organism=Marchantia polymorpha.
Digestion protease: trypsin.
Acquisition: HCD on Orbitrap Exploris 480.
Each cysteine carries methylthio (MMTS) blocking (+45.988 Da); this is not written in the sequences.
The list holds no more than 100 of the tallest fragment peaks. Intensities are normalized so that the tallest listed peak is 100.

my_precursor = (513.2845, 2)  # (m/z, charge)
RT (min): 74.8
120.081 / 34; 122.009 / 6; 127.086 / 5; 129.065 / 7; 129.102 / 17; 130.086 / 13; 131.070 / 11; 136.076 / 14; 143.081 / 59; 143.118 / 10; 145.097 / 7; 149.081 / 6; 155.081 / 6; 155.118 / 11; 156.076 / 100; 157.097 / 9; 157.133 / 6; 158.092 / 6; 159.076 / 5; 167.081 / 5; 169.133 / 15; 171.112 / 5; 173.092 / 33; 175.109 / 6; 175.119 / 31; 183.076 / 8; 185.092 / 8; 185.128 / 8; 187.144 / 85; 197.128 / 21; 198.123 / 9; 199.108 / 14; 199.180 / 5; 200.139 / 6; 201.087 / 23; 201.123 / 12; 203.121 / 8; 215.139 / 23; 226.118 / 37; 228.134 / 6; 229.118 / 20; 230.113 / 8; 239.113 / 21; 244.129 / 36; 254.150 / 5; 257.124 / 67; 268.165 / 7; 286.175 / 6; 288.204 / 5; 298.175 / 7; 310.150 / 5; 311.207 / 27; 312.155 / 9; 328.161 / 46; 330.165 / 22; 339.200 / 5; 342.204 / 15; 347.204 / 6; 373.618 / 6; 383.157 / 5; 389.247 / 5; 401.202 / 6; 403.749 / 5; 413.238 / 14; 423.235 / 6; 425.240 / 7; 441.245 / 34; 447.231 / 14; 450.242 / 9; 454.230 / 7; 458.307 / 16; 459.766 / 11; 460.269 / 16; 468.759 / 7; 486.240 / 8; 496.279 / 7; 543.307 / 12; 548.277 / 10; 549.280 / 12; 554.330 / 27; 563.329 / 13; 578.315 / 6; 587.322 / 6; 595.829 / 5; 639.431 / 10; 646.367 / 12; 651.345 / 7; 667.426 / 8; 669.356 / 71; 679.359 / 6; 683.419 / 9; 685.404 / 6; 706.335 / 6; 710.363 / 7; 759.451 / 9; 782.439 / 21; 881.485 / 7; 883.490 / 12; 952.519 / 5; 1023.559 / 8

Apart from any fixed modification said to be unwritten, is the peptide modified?
None.

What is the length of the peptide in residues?
10 residues.

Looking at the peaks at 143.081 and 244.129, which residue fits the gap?
It works out to 101.048, which fits threonine (T) (residue mass 101.048).

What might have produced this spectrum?
  AATIDILATH 0.99

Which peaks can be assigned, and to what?
156.076 is y1; 669.356 is y6; 257.124 is y2; 143.081 is b2; 328.161 is y3; 226.118 is b3-H2O; 244.129 is b3; 441.245 is y4; 554.330 is y5; 330.165 is internal TID; 239.113 is y2-H2O; 782.439 is y7; 342.204 is internal IDI; 413.238 is internal DILA; 883.490 is y8; 312.155 is internal TID-H2O; 651.345 is y6-H2O; 468.759 is y9-H2O 2+; 454.230 is b5-H2O; 268.165 is internal ATI-H2O; 423.235 is y4-H2O; 401.202 is internal ATID; 286.175 is internal ATI; 339.200 is b4-H2O; 310.150 is y3-H2O

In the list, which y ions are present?
y1, y2, y3, y4, y5, y6, y7 and y8.